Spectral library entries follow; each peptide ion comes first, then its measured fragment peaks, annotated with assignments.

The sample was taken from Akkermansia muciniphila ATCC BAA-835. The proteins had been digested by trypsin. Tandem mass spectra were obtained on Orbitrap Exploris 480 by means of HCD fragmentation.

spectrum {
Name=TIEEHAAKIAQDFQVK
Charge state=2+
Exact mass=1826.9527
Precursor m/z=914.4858
Ion m/z	Height	label
101.605	170
101.610	249
101.619	1000
101.669	207
101.730	410
110.072	218	Imm-H
129.102	384	y1-H2O
136.076	111
147.113	161	y1
169.134	115
175.119	473
187.144	314	a2
215.140	240	b2
244.166	120
246.182	221	y2
326.172	103	b3-H2O
343.208	144
397.209	110
521.311	384	y4
582.288	216	a5
610.282	348	b5
611.296	126
614.329	128
636.340	154	y5
653.328	120	a6
654.331	129	b12++
678.375	380	y12++
681.322	496	b6
728.376	122
736.378	169
742.893	168	y13++
743.393	217	y13++ isotope
752.358	381	b7
764.387	157	y6
790.382	105
791.900	300	b14++
807.419	208	y14++
807.917	265	y14++ isotope
835.433	372	y7
841.431	195	b15++
847.897	111
870.522	254
880.460	286	b8
892.479	129
895.503	130
896.538	247
896.958	119
897.519	574
905.485	232	parent-H2O++
905.978	464	parent-NH3++
908.791	110
909.124	129
948.518	335	y8
975.527	133	b9-H2O
993.546	237	b9
1064.575	114	b10
1065.560	128
1076.615	249	y9
1144.125	129
1147.647	416	y10
1218.689	378	y11
1307.687	188
1308.673	105
1355.761	141	y12
}
Match confidence: very strong

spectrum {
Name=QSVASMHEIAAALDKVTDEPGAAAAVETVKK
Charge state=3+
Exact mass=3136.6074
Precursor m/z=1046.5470
Ion m/z	Height	label
129.102	382	y1-H2O
215.140	56
216.100	73	b2
226.118	122	internal PGA
244.131	68	internal DK
275.208	105	y2
297.157	58	b3-H2O
386.212	123
571.338	69	y12++
604.315	147
703.441	56	y6
741.345	61	b7
750.921	64
768.395	66	b15-NH3++
808.917	62
817.426	92	b16-H2O++
817.921	150	b16-NH3++
826.427	126	b16++
853.367	58	b8-NH3
857.481	77	y17++
868.453	61	b17-NH3++
916.546	85	y9
925.469	72	b18-H2O++
925.958	165	b18-NH3++
926.976	59
934.463	155	b18++
966.453	71	b9-NH3
983.466	92	b9
989.982	87	b19-H2O++
990.477	153	b19-NH3++
998.993	117	b19++
1029.531	64
1034.552	65
1037.507	169
1038.047	155
1038.498	142	b20-H2O++
1040.557	334	parent-H2O+++
1040.886	1000	parent-NH3+++
1042.565	70	y21++
1108.530	61	b11-NH3
1125.551	86	b11
1135.146	69
1141.657	682	y12
1179.578	73
1196.598	77
1199.672	78
1230.289	79
1267.675	96	y25++
1268.177	179	y25++ isotope
1268.696	72
1270.705	173	y13
1285.173	60
1309.671	97	b13
1333.706	64
1376.749	62
1385.730	111	y14
1407.682	60	b14-NH3
1412.750	78
1424.674	104	b14
1425.714	58
1449.748	56
1486.780	224	y15
1488.779	259
1585.866	64	y16
}
Match confidence: very strong

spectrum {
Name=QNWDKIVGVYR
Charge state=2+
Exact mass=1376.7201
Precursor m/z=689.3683
Ion m/z	Height	label
101.071	48	a1
129.102	155
130.065	26
136.075	27	Imm-Y
159.092	127	Imm-W
175.119	100	y1
181.061	26
197.103	24
198.087	54
225.098	109	b2-H2O
226.082	59	b2-NH3
226.119	19
233.164	30
243.109	133	b2
244.129	34	internal DK
273.135	17
302.114	28	internal WD
321.156	44	y2-NH3
338.182	70	y2
384.165	39
411.176	26	b3-H2O
412.158	45	b3-NH3
417.762	56	y7++
429.188	30	b3
430.207	23	internal WDK
437.250	30	y3
494.272	328	y4
510.165	16
526.202	76	b4-H2O
527.194	55	b4-NH3
544.219	18	b4
550.286	19
558.795	108
568.317	83	y9++
593.340	478	y5
616.825	21	y10-NH3++
625.339	88	y10++
637.270	25
638.259	20
650.333	18
654.306	21	b5-H2O
655.288	25	b5-NH3
663.339	19
671.356	38
671.850	158
680.362	729	parent-H2O++
680.857	1000	parent-NH3++
703.408	18
706.425	387	y6
749.371	20
750.362	44
751.356	16
768.368	91	b6-NH3
778.419	16
785.404	22
834.521	293	y7
867.432	38	b7-NH3
905.490	24
932.522	18	y8-NH3
949.547	315	y8
1116.583	37
1135.626	253	y9
1249.674	27	y10
1260.631	34
}
Match confidence: very strong

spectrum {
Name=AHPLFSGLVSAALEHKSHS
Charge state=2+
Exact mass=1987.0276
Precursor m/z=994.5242
Ion m/z	Height	label
110.071	48	Imm-H
110.562	37
129.102	41
166.061	54
181.109	94	a2
183.149	73	internal PL-CO
192.077	119
209.103	558	b2
211.144	87	internal PL
225.098	49	y2-H2O
243.109	77	y2
263.114	45
306.156	51	b3
330.141	108	y3
358.213	76	internal PLF
391.245	44	a4
419.241	127	b4
445.244	42	internal PLFS
458.236	76	y4
566.309	98	b5
587.354	43
595.297	159	y5
615.349	85	internal PLFSGL
653.336	38	b6
710.364	32	b7
711.359	37
714.419	67
724.337	72	y6
785.407	76	y15++
823.444	74	b8
837.426	68	y7
837.953	56
838.448	103
851.948	48
881.471	87	y17-H2O++
881.968	107	y17-NH3++
890.477	689	y17++
890.975	1000	y17++ isotope
908.465	88	y8
922.517	76	b9
942.504	74
950.506	35
959.500	70
960.482	34
976.499	32
977.511	34
979.495	68	y9
985.517	66	parent-H2O++
986.018	125	parent-NH3++
1066.526	221	y10
1068.552	37
1165.598	130	y11
1278.701	38
1335.703	98	y13
1393.739	32	b14
1421.741	41
1422.737	185	y14
1450.812	40
1451.815	45
1569.807	88	y15
1570.804	96	y15 isotope
1779.956	127	y17
1780.935	181
1781.899	51
}
Match confidence: very strong

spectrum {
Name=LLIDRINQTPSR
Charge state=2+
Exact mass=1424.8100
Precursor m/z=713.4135
Ion m/z	Height	label
110.071	51
112.087	58	Imm-R-NH3
129.102	121
157.109	36	y1-H2O
158.093	35	y1-NH3
175.119	378	y1
185.092	40	internal PS
199.181	287	a2
227.176	235	b2
245.124	36	y2-NH3
342.177	304	y3-NH3
359.204	183	y3
368.194	47
443.225	48	y4-NH3
455.189	34
460.253	96	y4
464.261	39
477.762	51	y8-NH3++
481.275	31
486.273	1000	y8++
543.787	39	y9++
572.315	30
574.826	68
586.298	48
588.310	62	y5
589.347	180
591.814	34	y10-NH3++
594.367	45	b5-NH3
600.324	83	y10++
611.390	99	b5
648.355	32	y11-NH3++
656.872	40	y11++
683.893	37
684.882	49
685.391	58
686.365	60
691.401	503
695.384	117
695.895	58
696.382	153
698.398	34
702.354	177	y6
704.408	316	parent-H2O++
704.904	586	parent-NH3++
708.402	69
708.718	65
746.407	31
815.437	181	y7
817.417	33
838.520	64	b7
839.535	37
840.448	37
954.516	54	y8-NH3
966.580	91	b8
1023.595	77
1039.629	88	a9
1049.610	43	b9-H2O
1050.601	50	b9-NH3
1067.623	267	b9
1069.539	214	y9-NH3
1182.625	210	y10-NH3
1223.704	46
1251.710	116	b11
1269.718	73
}
Match confidence: very strong

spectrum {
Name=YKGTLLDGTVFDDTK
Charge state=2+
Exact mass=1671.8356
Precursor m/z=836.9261
Ion m/z	Height	label
110.071	26
120.081	25	Imm-F
129.102	1000	y1-H2O
130.087	39	y1-NH3
136.075	136	Imm-Y
147.113	107	y1
159.113	44
214.118	43
230.150	33	y2-H2O
247.144	65	internal VF
248.161	319	y2
254.149	63	internal GTL-H2O
272.161	25	internal GTL
275.139	74	b2-NH3
292.165	249	b2
315.165	70
345.177	26	y3-H2O
349.189	53	b3
363.187	117	y3
385.243	26	internal GTLL
400.257	42	internal KGTL
410.241	35
428.252	59
432.224	35	b4-H2O
450.233	62	b4
478.216	115	y4
513.337	34
535.325	45	a5
545.310	40	b5-H2O
563.318	100	b5
607.270	24	y5-H2O
625.284	236	y5
628.367	28
648.404	34	a6
659.867	25
676.402	101	b6
724.351	91	y6
739.400	34
746.387	24	y14-H2O++
746.890	41	y14-H2O++ isotope
755.395	167	y14++
755.894	184	y14++ isotope
785.379	32
791.433	108	b7
819.414	35
825.409	36
827.919	108	parent-H2O++
828.420	138	parent-NH3++
864.417	31	y8-H2O
882.420	321	y8
949.498	33	b9
979.440	34	y9-H2O
997.448	334	y9
1048.564	50	b10
1110.531	306	y10
1112.523	37
1195.632	23	b11
1223.617	157	y11
1310.659	37	b12
1318.731	24
1324.662	73	y12
1363.673	65	y13-H2O
1381.688	419	y13
1425.697	83	b13
}
Match confidence: very strong